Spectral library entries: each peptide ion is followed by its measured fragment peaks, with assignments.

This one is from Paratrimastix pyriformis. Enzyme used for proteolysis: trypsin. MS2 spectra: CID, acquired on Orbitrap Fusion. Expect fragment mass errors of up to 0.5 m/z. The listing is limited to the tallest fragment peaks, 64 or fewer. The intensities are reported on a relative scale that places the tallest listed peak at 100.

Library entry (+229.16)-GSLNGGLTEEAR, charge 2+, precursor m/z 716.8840
230.21 4
246.19 17 y2
287.13 2 b1
346.24 2 a2
374.24 7 b2
375.22 9 y3
447.17 2
447.86 2
456.20 6
459.26 4 a3
460.95 2
465.22 5
487.26 8 b3
504.15 2 y4
576.52 2
585.14 2
588.11 2
601.29 13 b4
605.16 4 y5
614.23 2
658.29 7 b5
659.47 3 b5 isotope
662.96 2
676.35 2
685.03 100
686.24 6
687.20 7
692.74 2
694.73 12
695.87 7
697.04 2
698.75 8
699.67 3
700.66 3
701.48 3
708.10 58 prec-18(2+)
775.18 4
800.30 2
815.88 2
828.49 16 b7
832.26 9 y8
911.38 2
929.44 12 b8 or y9-17
946.41 10 y9
1040.44 3 b9-18
1058.57 22 b9
1059.47 5
1146.60 5 y11
1159.63 3 a10
1186.80 2
1187.63 39 b10
1188.41 3
1189.27 2
1203.59 6
1230.88 2
1257.68 4
1258.61 10 b11
1259.78 2 b11 isotope
1261.01 2
1274.68 19
1275.68 19
1276.61 4
1277.65 5
1278.68 9
How sure: 0.99

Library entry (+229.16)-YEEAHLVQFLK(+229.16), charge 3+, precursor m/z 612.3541
230.15 2
322.19 1
373.80 4
375.21 2
376.32 30 y1
377.34 2 y1 isotope
382.85 2
416.34 13
421.30 2 b5-18(2+)
430.28 100 b5(2+)
431.45 1
472.87 6
486.80 94 b6(2+)
488.09 4
489.28 38 y2
490.32 4 y2 isotope
502.18 1
522.38 15 b2
536.39 74 b7(2+)
544.74 5
546.09 2
549.10 2
551.85 1
557.47 4 y7(2+)
573.18 2
574.50 2
575.34 2
584.40 2
586.28 6
591.30 2 b8-18(2+)
592.89 20 y8(2+)
599.47 2
600.37 76 b8(2+)
606.45 7 prec-18(3+)
635.21 2
636.33 45 y3
637.38 8 y3 isotope
651.37 20 b3
659.84 9
664.83 2 b9-18(2+)
666.54 2
667.65 1
673.93 49 b9(2+)
716.51 4
722.34 18 b4
723.44 2 b4 isotope
730.49 18 b10(2+)
744.22 2
746.35 4
747.54 12 y4-17
763.22 2
764.55 66 y4
766.48 1
828.37 2
832.07 1
840.54 5
859.37 12 b5
860.60 2
863.53 31 y5
864.71 5 y5 isotope
972.66 5 b6
976.71 5 y6
977.81 1 y6 isotope
1071.61 4 b7
How sure: 0.99

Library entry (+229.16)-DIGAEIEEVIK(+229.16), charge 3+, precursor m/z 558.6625
230.19 1
243.19 1
259.10 4
358.23 1
359.34 3
372.22 2
375.27 3
376.26 51 y1
377.17 5 y1 isotope
414.71 5
423.97 1
471.39 2
479.34 17 b7(2+)
488.32 3
489.34 62 y2
490.34 8 y2 isotope
515.32 1 b3
523.25 1
543.81 44 b8(2+)
549.40 2
550.13 1
579.35 4
586.28 2 b4
588.36 10 y3
589.53 1 y3 isotope
592.48 2
593.36 100 b9(2+)
594.77 3
648.73 1
649.96 73 b10(2+)
715.33 8 b5
716.39 1 b5 isotope
717.53 4 y4
828.47 8 b6
829.62 1 b6 isotope
846.26 1
957.72 4
1086.62 7 b8
1087.58 2 b8 isotope
1185.63 1 b9
How sure: 0.99

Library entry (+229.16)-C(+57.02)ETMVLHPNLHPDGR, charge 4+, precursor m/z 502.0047
222.76 36 y4(2+)
230.26 9
232.21 40 y2
234.23 6
235.23 7
251.18 8
257.42 20
308.11 18
347.28 11 y3
348.37 21
366.97 8
376.36 23
377.37 6
385.93 13
415.17 14
419.21 14 y11(3+)
423.91 12
436.37 7
444.43 79 y4 or y8-18(2+)
453.37 100 y8(2+)
458.20 6
462.23 10
462.93 10 y12(3+)
470.28 6
481.46 7
482.40 7
484.21 7
486.91 11
488.90 6
490.80 14
493.04 21
495.90 48
511.99 23
513.05 31
514.29 8
519.16 9 b2
521.81 60 y9(2+)
550.87 25 b7(2+)
578.39 30 y10(2+)
580.96 6
592.17 29
602.31 9 b3-18
614.41 9
615.48 10
620.22 25 b3
628.00 41 y11(2+)
656.48 17 b9(2+)
658.40 9
674.25 19
675.24 14
693.65 16 y12(2+)
699.11 21
713.01 85 b10(2+)
751.39 37 b4
767.42 9
775.29 7
781.53 50 b11(2+)
848.50 5
850.45 19 b5
851.44 10 b5 isotope
905.47 12 y8
906.52 6 y8 isotope
963.50 16 b6
964.52 9 b6 isotope
How sure: 0.99

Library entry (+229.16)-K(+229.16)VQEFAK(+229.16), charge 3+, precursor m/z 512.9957
230.24 8
280.29 4
294.27 5 b1(2+)
329.85 6
343.79 8 b2(2+)
376.28 5 y1
393.83 4
407.85 16 b3(2+)
417.34 2
447.31 9 y2
458.31 11
461.69 1
472.32 24 b4(2+)
491.57 1
497.51 2
500.53 1
504.33 1
507.23 18 prec-18(3+)
532.00 4
545.94 10 b5(2+)
567.29 1
581.39 6 b6(2+)
587.36 2 b1
590.39 5
594.38 14 y3
595.41 2 y3 isotope
654.49 11
681.45 5
682.47 3
683.25 4
686.54 1 b2
690.18 62
691.63 100
693.66 1
705.39 3 y4-18
723.37 8 y4
724.47 1 y4 isotope
834.71 1
851.50 3 y5
950.51 2 y6
1226.78 1
How sure: 0.99

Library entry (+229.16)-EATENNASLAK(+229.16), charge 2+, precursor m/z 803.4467
230.25 14
331.37 10 a1
359.23 33 b1
376.28 20 y1
430.17 8 b2
447.07 12
447.93 18
458.19 14
459.21 14
603.19 24
628.39 28
629.64 10
647.58 53 y4
656.73 70
660.36 20 b4
688.94 14
691.49 13
718.33 27
734.91 10
739.28 13
740.81 15
743.27 27
744.59 11
745.56 10
746.57 9
750.37 17
754.33 97
755.31 36
759.14 10
759.92 10
761.41 18
763.25 15
766.93 12
767.97 9
770.83 29
771.93 15
773.68 15
776.15 13
779.53 19
781.51 18
782.65 8
785.87 39
786.98 16
787.84 12
794.19 51
794.80 84 prec-18(2+)
795.66 13
851.35 9
893.54 10
946.61 35 y7
959.42 25 b7
1046.51 20 b8
1075.41 14
1127.33 11
1141.47 11
1159.65 19 b9
1176.77 14 y9
1230.67 31 b10
1247.82 42 y10
1248.65 15 y10 isotope
1255.58 9
1448.86 13
1450.84 100
1451.90 20
How sure: 0.99